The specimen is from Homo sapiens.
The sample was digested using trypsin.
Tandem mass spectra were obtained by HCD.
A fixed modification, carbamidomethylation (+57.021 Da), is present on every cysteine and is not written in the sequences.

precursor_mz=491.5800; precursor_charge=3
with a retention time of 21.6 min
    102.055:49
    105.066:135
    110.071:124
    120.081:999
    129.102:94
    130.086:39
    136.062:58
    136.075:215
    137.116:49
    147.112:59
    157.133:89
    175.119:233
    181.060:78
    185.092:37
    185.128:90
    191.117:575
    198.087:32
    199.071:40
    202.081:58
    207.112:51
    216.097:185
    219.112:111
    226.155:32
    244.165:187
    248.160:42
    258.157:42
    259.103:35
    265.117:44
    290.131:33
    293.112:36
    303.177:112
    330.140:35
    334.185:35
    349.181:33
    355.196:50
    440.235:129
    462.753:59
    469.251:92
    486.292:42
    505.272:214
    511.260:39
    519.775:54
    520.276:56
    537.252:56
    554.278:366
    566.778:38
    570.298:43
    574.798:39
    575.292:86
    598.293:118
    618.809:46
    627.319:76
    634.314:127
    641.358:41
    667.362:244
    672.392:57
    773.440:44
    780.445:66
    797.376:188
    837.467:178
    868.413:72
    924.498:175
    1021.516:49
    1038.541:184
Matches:
1) AFSQNSGLINHQR selected as M+1, 80%
2) AFSQ(deam)NSGLINHQR, 5%
Either deamidation, or the instrument picked a heavier isotope.
Species: Homo sapiens | Observed mass: 1471.718 Da (M+1 peak)
Peak labels (best match): 175.119 y1 | 303.177 y2 | 440.235 y3 | 554.278 y4 | 667.362 y5 | 334.185 y5²⁺ | 780.445 y6 | 837.467 y7 | 924.498 y8 | 462.753 y8²⁺ | 1038.541 y9 | 519.775 y9²⁺ | 627.319 y11²⁺ | 219.112 b2 | 537.252 y4-NH3 | 1021.516 y9-NH3 | 511.260 y9-NH3²⁺ | 574.798 y10-H2O²⁺ | 575.292 y10-NH3²⁺ | 618.809 y11-NH3²⁺ | 191.117 a2 | 198.087 int SQ-H2O | 202.081 int NS | 216.097 int SQ | 259.103 int NSG | 330.140 int SQN | 110.071 imm. H | 120.081 imm. F | 520.276 y9²⁺ M+1